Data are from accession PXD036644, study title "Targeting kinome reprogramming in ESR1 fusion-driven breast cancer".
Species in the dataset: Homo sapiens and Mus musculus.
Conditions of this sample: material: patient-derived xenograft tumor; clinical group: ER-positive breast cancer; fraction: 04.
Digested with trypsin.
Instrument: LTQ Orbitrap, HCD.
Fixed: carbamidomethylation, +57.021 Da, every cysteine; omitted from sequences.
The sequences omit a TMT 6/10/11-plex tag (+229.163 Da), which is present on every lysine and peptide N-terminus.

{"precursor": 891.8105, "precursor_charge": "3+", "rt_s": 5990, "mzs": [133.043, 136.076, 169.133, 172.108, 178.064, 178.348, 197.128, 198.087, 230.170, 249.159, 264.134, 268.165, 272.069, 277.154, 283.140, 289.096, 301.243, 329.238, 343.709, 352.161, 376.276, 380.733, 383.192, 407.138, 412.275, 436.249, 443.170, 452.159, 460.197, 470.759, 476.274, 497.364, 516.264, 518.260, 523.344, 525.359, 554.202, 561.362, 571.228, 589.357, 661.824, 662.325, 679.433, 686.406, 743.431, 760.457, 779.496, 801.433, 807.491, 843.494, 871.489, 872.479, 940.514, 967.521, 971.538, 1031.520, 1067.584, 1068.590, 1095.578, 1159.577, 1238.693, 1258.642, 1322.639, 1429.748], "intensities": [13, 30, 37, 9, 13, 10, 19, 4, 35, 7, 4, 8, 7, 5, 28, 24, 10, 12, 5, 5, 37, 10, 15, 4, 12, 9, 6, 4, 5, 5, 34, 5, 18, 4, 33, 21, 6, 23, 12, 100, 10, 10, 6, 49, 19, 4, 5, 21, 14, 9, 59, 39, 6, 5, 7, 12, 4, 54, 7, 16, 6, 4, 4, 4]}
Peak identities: 376.28: y1, 523.34: y2, 343.71: y3(2+), 801.43: y4, 872.48: y5, 971.54: y6, 1068.59: y7, 1238.69: y9, 329.24: b1, 476.27: b2, 589.36: b3, 686.41: b4, 743.43: b5, 871.49: b6, 1031.52: b7, 1159.58: b8, 1322.64: b9, 412.28: b2-CH4SO, 525.36: b3-CH4SO, 679.43: b5-CH4SO, 807.49: b6-CH4SO, 967.52: b7-CH4SO, 1095.58: b8-CH4SO, 1258.64: b9-CH4SO, 301.24: a1, 561.36: a3, 843.49: a6, 169.13: PV-CO internal, 197.13: PV internal, 249.16: YL-CO internal, 268.17: LPG internal, 277.15: YL internal, 283.14: PGQ internal, 289.10: QC internal, 383.19: PVAD internal, 443.17: PGQC internal, 452.16: CQY internal, 571.23: PGQCQ internal, 133.04: imm. C(cam), 136.08: imm. Y, 230.17: cleaved tag
Peptide candidates:
* VM[Oxidation]LPGQCQYLGLPVADYFK (0.99)
Mods: oxidation on M2; Theoretical neutral mass: 2672.4112 Da; Error: -0.6 ppm; Matched intensity: 84%; Cleavages seen: 17 of 18; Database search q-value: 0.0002; Protein: ERI1 exoribonuclease 3 (ERI3, O43414); Protein's organism: Homo sapiens